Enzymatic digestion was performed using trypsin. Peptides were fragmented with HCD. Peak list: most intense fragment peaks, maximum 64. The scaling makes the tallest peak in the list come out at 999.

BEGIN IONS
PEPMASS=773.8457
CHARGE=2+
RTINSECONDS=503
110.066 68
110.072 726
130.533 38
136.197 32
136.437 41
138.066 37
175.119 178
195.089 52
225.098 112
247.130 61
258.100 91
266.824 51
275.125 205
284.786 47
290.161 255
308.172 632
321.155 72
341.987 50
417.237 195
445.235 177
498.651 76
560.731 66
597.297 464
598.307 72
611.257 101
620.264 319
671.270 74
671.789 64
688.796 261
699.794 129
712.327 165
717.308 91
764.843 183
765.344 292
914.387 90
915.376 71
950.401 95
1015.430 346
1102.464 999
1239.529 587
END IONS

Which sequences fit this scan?
LGHHSTSDDSTAYR
Assignment confidence: good, 90%
Competing matches: none close

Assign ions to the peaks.
| m/z | ion |
|---|---|
| 1102.464 | y10 |
| 110.072 | imm(H) |
| 308.172 | b3 |
| 1239.529 | y11 |
| 597.297 | y5 |
| 1015.430 | y9 |
| 620.264 | y11++ |
| 765.344 | p-NH3++ |
| 688.796 | y12++ |
| 290.161 | b3-H2O |
| 275.125 | int HH |
| 417.237 | a4 |
| 764.843 | p-H2O++ |
| 175.119 | y1 |
| 445.235 | b4 |
| 712.327 | y6 |
| 225.098 | int HS |
| 611.257 | y11-H2O++ |
| 950.401 | b9 |
| 717.308 | y13++ |
| 914.387 | y8 |
| 321.155 | y2-NH3 |
| 560.731 | b11-H2O++ |
| 247.130 | int HH-CO |
| 195.089 | int GH |

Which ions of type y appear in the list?
y1, y5, y6, y8, y9, y10, y11, y12 and y13.

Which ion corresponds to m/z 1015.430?
m/z 1015.430 is due to y9, that is, the last 9 residues (TSDDSTAYR), charge 1+.

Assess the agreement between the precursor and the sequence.
Taking 773.8477 as the calculated m/z, the error equals -2.6 ppm.

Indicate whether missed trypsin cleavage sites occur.
Count: 0.